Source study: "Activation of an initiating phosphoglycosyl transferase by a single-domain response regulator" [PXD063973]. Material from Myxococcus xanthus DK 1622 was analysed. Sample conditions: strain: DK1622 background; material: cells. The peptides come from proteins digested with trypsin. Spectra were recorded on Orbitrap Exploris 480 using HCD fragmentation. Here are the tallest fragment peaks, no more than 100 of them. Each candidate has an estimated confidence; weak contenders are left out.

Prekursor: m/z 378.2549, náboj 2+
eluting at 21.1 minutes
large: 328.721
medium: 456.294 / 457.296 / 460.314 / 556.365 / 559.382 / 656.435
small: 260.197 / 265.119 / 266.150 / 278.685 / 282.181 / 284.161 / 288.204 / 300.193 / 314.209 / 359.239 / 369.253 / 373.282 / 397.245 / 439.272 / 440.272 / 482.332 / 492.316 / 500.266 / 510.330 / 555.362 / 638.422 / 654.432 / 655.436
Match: VPVSILK (98%)
Calculated mass: 754.4953 Da | Backbone bonds with an ion: 5 of 6 | Residues whose order the peaks leave open: L6-K7
Identified fragments:
y2	260.197
y3	373.282
y4	460.314
y5	559.382
y6	656.435
y6^2	328.721
y6-H2O	638.422
prec-H2O^2	369.253
PVS-H2O internal	266.150
VSI-H2O internal	282.181
PVS internal	284.161
VSI internal	300.193
SIL internal	314.209
PVSI internal	397.245
PVSIL internal	510.330
Looks chimeric with: VVVPALR/2 at m/z 377.25, with y2 288.204, y3 359.239, y4 456.294, y5 555.362, y6 654.432